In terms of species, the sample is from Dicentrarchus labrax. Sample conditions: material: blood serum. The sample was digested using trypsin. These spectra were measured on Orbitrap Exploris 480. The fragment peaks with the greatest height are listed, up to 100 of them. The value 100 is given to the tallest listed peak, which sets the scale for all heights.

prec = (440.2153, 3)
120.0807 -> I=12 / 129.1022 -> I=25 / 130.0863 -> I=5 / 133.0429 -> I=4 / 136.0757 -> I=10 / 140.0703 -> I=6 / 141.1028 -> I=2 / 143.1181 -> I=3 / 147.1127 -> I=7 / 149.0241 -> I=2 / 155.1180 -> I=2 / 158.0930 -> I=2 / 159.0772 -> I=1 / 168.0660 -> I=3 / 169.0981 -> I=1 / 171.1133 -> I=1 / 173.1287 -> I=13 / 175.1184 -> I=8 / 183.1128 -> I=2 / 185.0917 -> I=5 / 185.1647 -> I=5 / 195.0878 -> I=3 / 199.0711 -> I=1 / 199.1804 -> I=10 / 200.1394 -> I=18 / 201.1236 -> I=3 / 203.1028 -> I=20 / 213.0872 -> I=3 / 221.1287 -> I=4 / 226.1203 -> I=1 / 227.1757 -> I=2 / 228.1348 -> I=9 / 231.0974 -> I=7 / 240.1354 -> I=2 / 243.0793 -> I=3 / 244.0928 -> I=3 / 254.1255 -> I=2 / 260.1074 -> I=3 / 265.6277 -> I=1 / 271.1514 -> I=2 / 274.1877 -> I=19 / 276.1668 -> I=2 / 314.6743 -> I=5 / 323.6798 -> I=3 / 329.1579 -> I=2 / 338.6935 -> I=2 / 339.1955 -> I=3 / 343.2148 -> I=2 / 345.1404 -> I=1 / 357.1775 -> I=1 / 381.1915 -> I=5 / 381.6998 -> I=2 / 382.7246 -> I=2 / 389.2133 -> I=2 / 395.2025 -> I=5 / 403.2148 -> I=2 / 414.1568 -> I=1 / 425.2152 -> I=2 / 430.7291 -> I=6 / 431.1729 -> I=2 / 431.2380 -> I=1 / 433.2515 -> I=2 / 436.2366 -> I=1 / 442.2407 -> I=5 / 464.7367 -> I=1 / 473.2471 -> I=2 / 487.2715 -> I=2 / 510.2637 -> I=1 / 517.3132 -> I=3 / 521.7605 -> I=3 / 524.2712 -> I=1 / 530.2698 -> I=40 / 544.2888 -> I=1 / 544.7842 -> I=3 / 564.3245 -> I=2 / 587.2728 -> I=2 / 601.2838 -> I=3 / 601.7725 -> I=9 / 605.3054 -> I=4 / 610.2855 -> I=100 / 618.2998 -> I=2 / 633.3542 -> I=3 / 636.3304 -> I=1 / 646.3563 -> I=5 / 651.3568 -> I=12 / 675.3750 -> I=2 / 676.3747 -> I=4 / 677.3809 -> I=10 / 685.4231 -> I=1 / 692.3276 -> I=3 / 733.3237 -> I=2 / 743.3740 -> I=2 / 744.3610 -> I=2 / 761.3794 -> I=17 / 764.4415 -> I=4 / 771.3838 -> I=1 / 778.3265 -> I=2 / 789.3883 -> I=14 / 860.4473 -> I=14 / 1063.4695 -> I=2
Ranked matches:
1. VC(cam)NRPSYLN(-nh3)GR: 70%
2. other: 30%
Precursor neutral mass: 1317.624 Da
Annotation: 133.0429 (C(cam) immonium), 136.0757 (Y immonium), 158.0930 (y1-NH3), 175.1184 (y1), 260.1074 (b2), 265.6277 (b4²⁺), 329.1579 (y3), 395.2025 (y7²⁺), 425.2152 (y4-NH3), 442.2407 (y4), 464.7367 (y8-NH3²⁺), 473.2471 (y8²⁺), 521.7605 (y9-NH3²⁺), 530.2698 (y9²⁺), 601.2838 (y10-H2O²⁺), 601.7725 (y10-NH3²⁺), 605.3054 (y5), 610.2855 (y10²⁺), 692.3276 (y6), 771.3838 (y7-H2O), 789.3883 (y7)